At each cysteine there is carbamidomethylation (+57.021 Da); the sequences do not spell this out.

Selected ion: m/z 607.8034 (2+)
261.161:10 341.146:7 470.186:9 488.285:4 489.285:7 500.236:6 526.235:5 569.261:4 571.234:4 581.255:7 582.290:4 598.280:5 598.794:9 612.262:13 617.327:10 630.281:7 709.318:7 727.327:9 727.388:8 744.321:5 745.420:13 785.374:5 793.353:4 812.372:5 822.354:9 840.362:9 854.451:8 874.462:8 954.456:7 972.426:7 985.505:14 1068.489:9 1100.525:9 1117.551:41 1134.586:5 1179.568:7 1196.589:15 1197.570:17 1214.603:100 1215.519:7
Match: PDQEKENLNK
Reliability: confident
Monoisotopic mass: 1213.5939 Da
Mass error: -1.3 ppm
Explained intensity: 64%
Bonds covered: 7 of 9
Neutral mass: 1213.592 Da
Peptide ends: one end was not made by the enzyme
Annotated peaks: parent 1214.603 | y9 1117.551 | y8-NH3 985.505 | y6 745.420 | y2 261.161 | y5 617.327 | b6 727.327 | b9 1068.489 | parent-H2O(2+) 598.794 | y9-NH3 1100.525 | b4 470.186 | y7 874.462 | b5-NH3 581.255 | b6-H2O 709.318 | b3 341.146 | b8 954.456 | b5 598.280 | b9-NH3(2+) 526.235 | y4 488.285

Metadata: Digestion of the proteins employed trypsin. Spectrometer: timsTOF Pro.